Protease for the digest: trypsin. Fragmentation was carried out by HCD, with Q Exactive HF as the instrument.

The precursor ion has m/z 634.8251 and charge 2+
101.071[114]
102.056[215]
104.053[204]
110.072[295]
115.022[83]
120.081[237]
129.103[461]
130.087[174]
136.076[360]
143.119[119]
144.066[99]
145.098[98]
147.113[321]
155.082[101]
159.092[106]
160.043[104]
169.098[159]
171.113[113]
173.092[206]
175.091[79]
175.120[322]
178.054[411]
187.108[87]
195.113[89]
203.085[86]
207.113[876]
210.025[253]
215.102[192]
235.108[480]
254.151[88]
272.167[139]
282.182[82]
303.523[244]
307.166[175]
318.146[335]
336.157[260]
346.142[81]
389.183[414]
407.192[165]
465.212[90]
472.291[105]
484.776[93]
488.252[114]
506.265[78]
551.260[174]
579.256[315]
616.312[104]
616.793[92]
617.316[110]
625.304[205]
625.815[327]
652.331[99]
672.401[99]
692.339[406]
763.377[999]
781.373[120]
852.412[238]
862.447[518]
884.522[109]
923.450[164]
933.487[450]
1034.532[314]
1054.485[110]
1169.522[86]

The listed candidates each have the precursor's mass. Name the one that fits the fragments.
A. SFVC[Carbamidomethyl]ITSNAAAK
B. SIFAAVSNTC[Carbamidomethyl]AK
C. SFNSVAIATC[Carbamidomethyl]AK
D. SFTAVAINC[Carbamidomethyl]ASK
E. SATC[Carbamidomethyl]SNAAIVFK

D.

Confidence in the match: confident
Peak assignments:
147.113  y1
465.212  y4
579.256  y5
692.339  y6
763.377  y7
862.447  y8
933.487  y9
1034.532  y10
235.108  b2
336.157  b3
407.192  b4
506.265  b5
129.103  y1-H2O
130.087  y1-NH3
318.146  b3-H2O
389.183  b4-H2O
488.252  b5-H2O
207.113  a2
625.815  precursor-H2O²⁺
143.119  internal-AV-CO
145.098  internal-TA-CO
155.082  internal-TA-H2O
171.113  internal-AV
173.092  internal-TA
120.081  immonium F